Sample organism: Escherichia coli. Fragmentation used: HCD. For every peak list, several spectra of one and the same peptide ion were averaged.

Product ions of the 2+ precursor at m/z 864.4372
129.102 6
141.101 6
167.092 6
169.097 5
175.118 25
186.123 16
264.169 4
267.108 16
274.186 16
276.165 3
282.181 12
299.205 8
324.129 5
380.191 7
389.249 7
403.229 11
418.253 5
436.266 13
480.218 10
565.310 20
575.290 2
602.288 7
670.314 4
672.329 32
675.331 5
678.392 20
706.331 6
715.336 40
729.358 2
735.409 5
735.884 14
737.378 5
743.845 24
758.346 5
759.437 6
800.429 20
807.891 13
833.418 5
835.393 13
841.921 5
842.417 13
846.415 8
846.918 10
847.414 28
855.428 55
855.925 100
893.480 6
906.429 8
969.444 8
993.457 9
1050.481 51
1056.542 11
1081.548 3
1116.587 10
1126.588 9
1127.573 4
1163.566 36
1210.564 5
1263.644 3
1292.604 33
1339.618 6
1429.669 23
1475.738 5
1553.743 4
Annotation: 175.118 (y1); 276.165 (y2); 389.249 (y3); 602.288 (b5); 670.314 (b12^2+); 735.884 (y13^2+); 759.437 (y7); 855.428 (precursor-H2O^2+); 855.925 (precursor-NH3^2+); 969.444 (b8); 1126.588 (y10); 1127.573 (y10 M+1); 1210.564 (b11); 1339.618 (b12); 1553.743 (b14)
Assignment: QESTRHTEALGELTR (confident, 99%)
Molecular formula: C70H118N24O27
Calculated monoisotopic mass: 1726.8598 Da
Bond coverage: 7 of 14
Source protein: Phosphoenolpyruvate carboxylase (ppc, P00864)